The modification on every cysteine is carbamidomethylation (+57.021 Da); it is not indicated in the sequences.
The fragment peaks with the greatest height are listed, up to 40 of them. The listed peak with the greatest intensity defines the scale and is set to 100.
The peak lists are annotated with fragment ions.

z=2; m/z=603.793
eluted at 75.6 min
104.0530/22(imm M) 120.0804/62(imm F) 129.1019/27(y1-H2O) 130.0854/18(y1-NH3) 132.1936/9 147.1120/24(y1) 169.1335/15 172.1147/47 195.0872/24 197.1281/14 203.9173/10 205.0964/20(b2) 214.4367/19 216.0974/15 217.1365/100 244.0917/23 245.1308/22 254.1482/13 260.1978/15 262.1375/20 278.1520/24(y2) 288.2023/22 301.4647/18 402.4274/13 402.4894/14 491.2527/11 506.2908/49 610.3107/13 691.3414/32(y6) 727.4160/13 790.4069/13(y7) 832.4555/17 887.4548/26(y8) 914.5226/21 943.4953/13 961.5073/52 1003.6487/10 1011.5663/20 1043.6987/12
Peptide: FGDPVVQADMK
Estimated confidence: 99%
PTMs: none; Molecular formula: C53H83N13O17S; Calculated monoisotopic mass: 1205.5751 Da; Backbone bonds with an ion: 6 of 10; Observed mass: 1205.571 Da; Order not shown by the fragments: F1-G2, V6-D9

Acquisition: The sample is from Sus scrofa domesticus. The protease used was trypsin. Instrument and fragmentation method: Q Exactive HF, HCD.